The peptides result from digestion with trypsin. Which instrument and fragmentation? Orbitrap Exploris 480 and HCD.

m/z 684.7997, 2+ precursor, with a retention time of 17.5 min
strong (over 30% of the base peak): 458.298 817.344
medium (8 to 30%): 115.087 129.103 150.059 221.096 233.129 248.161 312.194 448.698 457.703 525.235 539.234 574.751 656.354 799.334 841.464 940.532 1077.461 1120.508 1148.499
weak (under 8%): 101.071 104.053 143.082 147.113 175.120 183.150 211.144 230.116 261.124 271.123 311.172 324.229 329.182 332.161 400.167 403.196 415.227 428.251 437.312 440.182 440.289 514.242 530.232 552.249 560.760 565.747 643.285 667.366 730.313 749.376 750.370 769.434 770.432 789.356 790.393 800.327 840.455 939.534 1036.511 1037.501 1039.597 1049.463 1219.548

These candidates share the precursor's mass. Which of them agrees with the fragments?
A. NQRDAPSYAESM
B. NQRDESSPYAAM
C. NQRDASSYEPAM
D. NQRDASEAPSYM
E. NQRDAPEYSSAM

Choice B, NQRDESSPYAAM.

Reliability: almost certain, 99%
Peak labels: y1 at 150.059, y2 at 221.096, y5 at 552.249, b4 at 514.242, b5 at 643.285, b6 at 730.313, b7 at 817.344, b8++ at 457.703, b9 at 1077.461, b9++ at 539.234, b10 at 1148.499, b10++ at 574.751, b11 at 1219.548, b7-H2O at 799.334, b7-H2O++ at 400.167, b8-H2O++ at 448.698, b9-H2O++ at 530.232, b10-H2O++ at 565.747, a7 at 789.356, a9 at 1049.463, a10 at 1120.508, int PYA at 332.161, int PYAA at 403.196, Imm-Q at 101.071, Imm-M at 104.053